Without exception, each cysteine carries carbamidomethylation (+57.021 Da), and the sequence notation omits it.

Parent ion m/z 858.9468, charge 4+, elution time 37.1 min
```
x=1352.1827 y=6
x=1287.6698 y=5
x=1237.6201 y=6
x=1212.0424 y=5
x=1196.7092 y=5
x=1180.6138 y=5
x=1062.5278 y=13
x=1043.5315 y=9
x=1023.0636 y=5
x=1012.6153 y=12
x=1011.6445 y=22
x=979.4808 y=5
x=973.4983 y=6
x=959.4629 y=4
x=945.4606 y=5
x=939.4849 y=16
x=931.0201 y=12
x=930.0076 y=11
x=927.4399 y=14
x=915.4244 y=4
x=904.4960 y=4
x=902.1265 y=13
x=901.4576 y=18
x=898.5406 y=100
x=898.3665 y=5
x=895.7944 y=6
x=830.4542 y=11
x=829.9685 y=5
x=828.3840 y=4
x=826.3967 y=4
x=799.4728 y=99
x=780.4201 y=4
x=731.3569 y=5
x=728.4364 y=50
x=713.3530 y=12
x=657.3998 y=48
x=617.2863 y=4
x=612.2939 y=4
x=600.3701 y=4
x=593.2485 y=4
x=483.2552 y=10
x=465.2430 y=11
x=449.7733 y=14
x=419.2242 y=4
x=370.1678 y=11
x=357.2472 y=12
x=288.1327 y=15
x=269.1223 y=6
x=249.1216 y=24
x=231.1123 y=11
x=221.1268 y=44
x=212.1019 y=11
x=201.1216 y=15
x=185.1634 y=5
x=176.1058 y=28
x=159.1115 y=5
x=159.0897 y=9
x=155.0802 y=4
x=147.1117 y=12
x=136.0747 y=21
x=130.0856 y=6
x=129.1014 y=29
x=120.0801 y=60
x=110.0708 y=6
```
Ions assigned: immonium F 120.08, y1-H2O 129.10, y1-NH3 130.09, y1 147.11, int. GP 155.08, int. TV 201.12, int. PN 212.10, a2 221.13, b2-H2O 231.11, b2 249.12, int. GPN 269.12, b3-H2O 288.13, y3 357.25, int. TGPN 370.17, y9++ 449.77, y6 657.40, b7-H2O 713.35, y7 728.44, y15++ 780.42, y8 799.47, y9 898.54, y26+++ 901.46, y18++ 930.01, y12 1196.71
What it could be:
1. FTGPNTIEVDGEEGKTVVTFDNAIVAAGSRPIK (confidence 0.90)
Mods: none
Molecular formula: C151H242N40O51
Calculated monoisotopic mass: 3431.7573 Da
Error: +0.2 ppm
Backbone bonds with an ion: 11 of 32
Source protein: Dihydrolipoyl dehydrogenase (lpd, Q9KPF6)
Position in protein: 119-151
Species: Vibrio cholerae
Neutral mass: 3431.758 Da
Order not shown by the fragments: F1-T2, G3-I7, E8-K15, T16-V18, T19-D21, N22-I24, G28-R30, P31-I32

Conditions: Sample from Vibrio cholerae O1 biovar El Tor str. N16961. Experimental condition: material: cell lysate immunoprecipitate; genotype: wild type with SPA-tagged vcdP over-expression plasmid; treatment: anti-FLAG pull-down; medium: LB; time: mid-log phase. Digestion of the proteins employed trypsin. Precursors were fragmented using HCD; instrument: Q Exactive Plus.